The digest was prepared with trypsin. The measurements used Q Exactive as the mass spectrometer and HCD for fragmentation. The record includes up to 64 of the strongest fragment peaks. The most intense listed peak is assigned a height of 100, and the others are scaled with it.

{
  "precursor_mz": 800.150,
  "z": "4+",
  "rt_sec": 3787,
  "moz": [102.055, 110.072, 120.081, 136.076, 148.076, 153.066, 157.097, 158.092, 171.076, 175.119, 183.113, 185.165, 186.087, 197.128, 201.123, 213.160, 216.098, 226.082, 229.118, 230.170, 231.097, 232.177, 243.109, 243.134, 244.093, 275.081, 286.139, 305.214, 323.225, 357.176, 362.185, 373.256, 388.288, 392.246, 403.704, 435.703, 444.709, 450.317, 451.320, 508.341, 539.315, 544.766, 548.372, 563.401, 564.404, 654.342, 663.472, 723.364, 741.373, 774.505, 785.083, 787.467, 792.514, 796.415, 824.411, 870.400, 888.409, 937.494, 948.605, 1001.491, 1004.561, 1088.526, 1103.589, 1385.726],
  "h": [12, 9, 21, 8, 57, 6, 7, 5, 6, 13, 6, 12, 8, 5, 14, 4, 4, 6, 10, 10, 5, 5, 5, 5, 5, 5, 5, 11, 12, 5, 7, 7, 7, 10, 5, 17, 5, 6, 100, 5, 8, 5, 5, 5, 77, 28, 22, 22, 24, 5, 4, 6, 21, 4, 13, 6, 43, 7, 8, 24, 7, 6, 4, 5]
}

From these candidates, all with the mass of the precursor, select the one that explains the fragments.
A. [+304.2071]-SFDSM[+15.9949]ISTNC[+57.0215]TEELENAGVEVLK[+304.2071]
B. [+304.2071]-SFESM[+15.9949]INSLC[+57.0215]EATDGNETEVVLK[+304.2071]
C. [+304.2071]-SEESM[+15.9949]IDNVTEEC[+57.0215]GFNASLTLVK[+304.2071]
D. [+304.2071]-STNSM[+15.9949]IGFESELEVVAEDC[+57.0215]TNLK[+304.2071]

Chosen: A ([+304.2071]-SFDSM[+15.9949]ISTNC[+57.0215]TEELENAGVEVLK[+304.2071]). b and y ions that find a matching peak: 12 for A, 5 for B, 3 for C and 3 for D.

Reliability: 0.99
Interpreted peaks: 451.320 = y1, 564.404 = y2, 888.409 = b5, 654.342 = b3, 1001.491 = b6, 741.373 = b4, 723.364 = b4-H2O, 663.472 = y3, 792.514 = y4, 120.081 = Imm-F, 201.123 = int(IS), 824.411 = b5-CH4SO, 102.055 = Imm-E, 185.165 = int(VL-CO), 305.214 = cleaved tag, 229.118 = int(VE), 392.246 = b1, 539.315 = b2, 186.087 = int(NA), 948.605 = y6, 937.494 = b6-CH4SO, 157.097 = int(GV), 1088.526 = b7, 870.400 = b5-H2O, 226.082 = int(EN-H2O), 183.113 = int(IS-H2O), 774.505 = y4-H2O, 243.109 = int(NAG), 275.081 = int(NC[+57.0215]), 286.139 = int(GVE), 244.093 = int(EN), 231.097 = int(TE), 158.092 = int(NA-CO), 357.176 = int(LEN), 243.134 = int(EL), 213.160 = int(VL), 216.098 = int(TN)